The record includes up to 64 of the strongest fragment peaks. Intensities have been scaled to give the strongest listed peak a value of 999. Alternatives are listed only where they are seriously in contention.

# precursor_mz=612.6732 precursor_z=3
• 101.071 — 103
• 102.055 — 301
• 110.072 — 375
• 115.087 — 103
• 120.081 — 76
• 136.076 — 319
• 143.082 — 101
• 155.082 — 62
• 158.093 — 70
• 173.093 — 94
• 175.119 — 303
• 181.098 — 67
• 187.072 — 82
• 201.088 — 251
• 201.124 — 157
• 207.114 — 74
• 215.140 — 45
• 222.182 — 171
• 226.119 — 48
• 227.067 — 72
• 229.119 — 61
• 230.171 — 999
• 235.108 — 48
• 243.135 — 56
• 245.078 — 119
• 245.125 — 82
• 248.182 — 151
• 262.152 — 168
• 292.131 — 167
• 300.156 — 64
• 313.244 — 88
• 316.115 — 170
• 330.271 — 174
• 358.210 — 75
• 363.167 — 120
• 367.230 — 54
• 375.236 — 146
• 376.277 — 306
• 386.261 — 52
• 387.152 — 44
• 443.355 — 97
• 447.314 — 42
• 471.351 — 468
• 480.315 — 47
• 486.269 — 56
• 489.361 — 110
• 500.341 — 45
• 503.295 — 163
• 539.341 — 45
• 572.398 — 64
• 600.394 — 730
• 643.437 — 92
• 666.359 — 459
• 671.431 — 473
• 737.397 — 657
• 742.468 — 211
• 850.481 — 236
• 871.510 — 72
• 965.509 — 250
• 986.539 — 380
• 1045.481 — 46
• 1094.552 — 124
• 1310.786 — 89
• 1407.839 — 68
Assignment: K[TMT6plex]LEAAEDIAYQLSR (confident)
PTMs: a TMT 6/10/11-plex tag on K1
Precursor mass error: -0.8 ppm
Bond coverage: 12 of 13
Protein: Prohibitin 1 (PHB1, P35232)
Order taken from the database: K1-L2
Annotated peaks:
101.071  imm(Q)
102.055  imm(E)
115.087  int AA-CO
136.076  imm(Y)
143.082  int AA
158.093  y1-NH3
173.093  int EA-CO
175.119  y1
201.088  int EA
201.124  int LS
207.114  int AY-CO
215.140  int LE-CO
227.067  int ED-H2O
229.119  int DI
230.171  whole tag
235.108  int AY
243.135  int LE
245.078  int ED
245.125  y2-NH3
262.152  y2
292.131  int YQ
300.156  int DIA
316.115  int AED
330.271  a1
358.210  y3-NH3
363.167  int AYQ
375.236  y3
387.152  int AAED
443.355  a2
471.351  b2
486.269  y4-NH3
503.295  y4
572.398  a3
600.394  b3
643.437  a4
666.359  y5
671.431  b4
737.397  y6
742.468  b5
850.481  y7
871.510  b6
965.509  y8
986.539  b7
1094.552  y9

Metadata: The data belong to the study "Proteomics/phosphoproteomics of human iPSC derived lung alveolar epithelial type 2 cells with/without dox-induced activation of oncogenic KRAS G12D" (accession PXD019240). The biological source of the sample is Homo sapiens. enzyme=trypsin. Data were collected on Q Exactive HF-X. Multiply charged fragments may be listed at their singly charged m/z, since the data were charge-deconvoluted.